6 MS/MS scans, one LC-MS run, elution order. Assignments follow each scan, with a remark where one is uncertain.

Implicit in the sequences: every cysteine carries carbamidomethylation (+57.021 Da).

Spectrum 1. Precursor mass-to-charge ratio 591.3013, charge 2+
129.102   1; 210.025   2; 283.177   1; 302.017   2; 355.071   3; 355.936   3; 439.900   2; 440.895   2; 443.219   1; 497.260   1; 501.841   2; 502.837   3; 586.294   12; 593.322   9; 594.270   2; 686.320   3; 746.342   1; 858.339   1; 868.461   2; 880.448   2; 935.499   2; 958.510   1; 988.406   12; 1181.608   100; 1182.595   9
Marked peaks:
586.294  y5
868.461  y8 +PGK
First choice: [-17.0265]-QTTPGKPGEQR, low, 60% / none of these, low, 40%

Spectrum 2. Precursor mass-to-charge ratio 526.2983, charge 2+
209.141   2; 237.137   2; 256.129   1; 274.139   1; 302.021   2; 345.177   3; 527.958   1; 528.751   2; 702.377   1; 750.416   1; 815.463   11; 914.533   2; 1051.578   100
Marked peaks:
702.377  y7
815.463  y8 +I
914.533  y9 +V
237.137  b2 +HV
209.141  a2
First choice: HVINASVSPK, high, 90%

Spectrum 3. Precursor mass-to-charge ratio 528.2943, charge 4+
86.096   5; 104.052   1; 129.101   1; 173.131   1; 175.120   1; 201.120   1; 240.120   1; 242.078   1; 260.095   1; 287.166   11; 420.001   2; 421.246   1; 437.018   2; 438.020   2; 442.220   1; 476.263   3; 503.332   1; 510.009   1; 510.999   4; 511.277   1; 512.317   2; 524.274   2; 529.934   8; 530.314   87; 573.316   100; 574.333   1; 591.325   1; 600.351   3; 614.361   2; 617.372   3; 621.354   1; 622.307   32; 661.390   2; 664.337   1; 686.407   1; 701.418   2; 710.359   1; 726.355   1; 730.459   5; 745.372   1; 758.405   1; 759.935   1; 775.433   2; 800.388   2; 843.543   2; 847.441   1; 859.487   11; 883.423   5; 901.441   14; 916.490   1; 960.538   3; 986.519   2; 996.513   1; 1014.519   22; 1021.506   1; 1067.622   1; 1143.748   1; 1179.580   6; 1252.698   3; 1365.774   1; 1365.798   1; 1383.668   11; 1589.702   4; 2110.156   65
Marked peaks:
175.120  y1 +R
617.372  y5
730.459  y6 +L
843.543  y7 +L
1067.622  y9 +SH
1252.698  y11 +GQ
1365.798  y12 +L
745.372  b7
600.351  y5-NH3
442.220  b4-NH3
2110.156  precursor
86.096  imm. L/I
104.052  imm. M
First choice: MQKATGQLGQSHLLSQVKR, high, 90%
Protein: Large ribosomal subunit protein uL29 (rpmC, Q3K5Z6)
Position in protein: 30-48
Apparently also in the isolation window: DSGFSADMNSATVKR [z=3] - y4 503.332, y9 1021.506, y11 1179.580, y13 1383.668

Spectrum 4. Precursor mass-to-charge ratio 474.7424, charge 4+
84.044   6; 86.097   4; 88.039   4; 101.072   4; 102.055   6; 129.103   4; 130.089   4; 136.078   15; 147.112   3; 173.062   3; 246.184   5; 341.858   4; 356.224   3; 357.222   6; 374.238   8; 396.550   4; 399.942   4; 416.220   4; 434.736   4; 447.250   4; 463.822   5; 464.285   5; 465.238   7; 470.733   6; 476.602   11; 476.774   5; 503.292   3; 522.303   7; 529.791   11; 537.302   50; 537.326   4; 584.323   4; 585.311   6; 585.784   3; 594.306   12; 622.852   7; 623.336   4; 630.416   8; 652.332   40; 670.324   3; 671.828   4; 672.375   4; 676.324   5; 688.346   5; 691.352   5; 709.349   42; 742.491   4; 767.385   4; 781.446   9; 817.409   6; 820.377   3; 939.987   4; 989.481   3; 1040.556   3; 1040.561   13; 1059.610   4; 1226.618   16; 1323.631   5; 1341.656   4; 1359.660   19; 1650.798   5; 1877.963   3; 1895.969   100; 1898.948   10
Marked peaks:
147.112  y1 +K
246.184  y2 +V
374.238  y3 +Q
537.302  y4 +Y
652.332  y5 +D
709.349  y6 +G
529.791  b9 2+
594.306  b10 2+ +E
1359.660  b12 +GD
1650.798  b14 +YQ
129.103  y1-H2O
130.089  y1-NH3
691.352  y6-H2O
820.377  y7-H2O
1040.556  b9-H2O
585.311  b10-H2O 2+
585.784  b10-NH3 2+
1226.618  b11-H2O
1341.656  b12-H2O
671.828  b12-NH3 2+
102.055  a1
84.044  imm. E-H2O
86.097  imm. L/I
88.039  imm. D
101.072  imm. Q
136.078  imm. Y
First choice: EIKFRPGTEEGDYQVK, high, 90%
Protein: Translation initiation factor IF-3 (infC, C3JZN6)
Position in protein: 99-114

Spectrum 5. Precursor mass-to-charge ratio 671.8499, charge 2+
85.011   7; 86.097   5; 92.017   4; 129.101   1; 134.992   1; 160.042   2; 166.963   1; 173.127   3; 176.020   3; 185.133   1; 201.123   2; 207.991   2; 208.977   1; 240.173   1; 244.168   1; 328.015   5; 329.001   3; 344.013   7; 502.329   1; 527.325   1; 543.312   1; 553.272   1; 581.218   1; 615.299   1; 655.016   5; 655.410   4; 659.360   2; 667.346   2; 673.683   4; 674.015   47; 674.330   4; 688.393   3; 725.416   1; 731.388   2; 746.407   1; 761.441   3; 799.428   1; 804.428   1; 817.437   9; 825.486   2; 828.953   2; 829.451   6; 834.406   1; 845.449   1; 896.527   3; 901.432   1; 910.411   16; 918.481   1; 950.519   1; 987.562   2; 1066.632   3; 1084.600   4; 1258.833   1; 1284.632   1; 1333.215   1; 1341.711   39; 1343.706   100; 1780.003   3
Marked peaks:
502.329  y4
688.393  y6 +AD
817.437  y7 +E
987.562  y9 +GI
1084.600  y10 +P
129.101  y1-H2O
799.428  y7-H2O
86.097  imm. L/I
First choice: [-17.0265]-QFPGIEADLKNK, high, 90%

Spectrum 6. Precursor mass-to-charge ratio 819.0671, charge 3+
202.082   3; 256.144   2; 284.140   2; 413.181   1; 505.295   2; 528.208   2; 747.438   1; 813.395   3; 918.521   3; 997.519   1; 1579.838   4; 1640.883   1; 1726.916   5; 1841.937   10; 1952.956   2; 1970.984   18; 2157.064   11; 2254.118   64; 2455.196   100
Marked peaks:
505.295  y5
918.521  y9
1579.838  y15
1726.916  y16 +F
1841.937  y17 +D
1970.984  y18 +E
2157.064  y19 +W
2254.118  y20 +P
202.082  b2 +SN
1952.956  y18-H2O
813.395  precursor-NH3 3+
2455.196  precursor
256.144  internal PW-CO
284.140  internal PW
413.181  internal PWE
528.208  internal PWED
First choice: SNPWEDFSGQFNKGDKISGTIK, high, 90%

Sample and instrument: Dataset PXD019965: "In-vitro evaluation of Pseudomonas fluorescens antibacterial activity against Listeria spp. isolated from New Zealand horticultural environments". Sample organism: Pseudomonas fluorescens. Pseudomonas fluorescens isolates from an apple packhouse that inhibit Listeria on solid media were profiled by whole-cell lysate proteomics to compare secretion system proteins, especially the type VI secretion system, among strains. Four strains were analysed. The sample: material: cells; medium: BHI broth; time: 24 h growth; extract: whole-cell lysate, tryptic digest. Peptides were generated by digestion with trypsin. Run on TripleTOF 6600.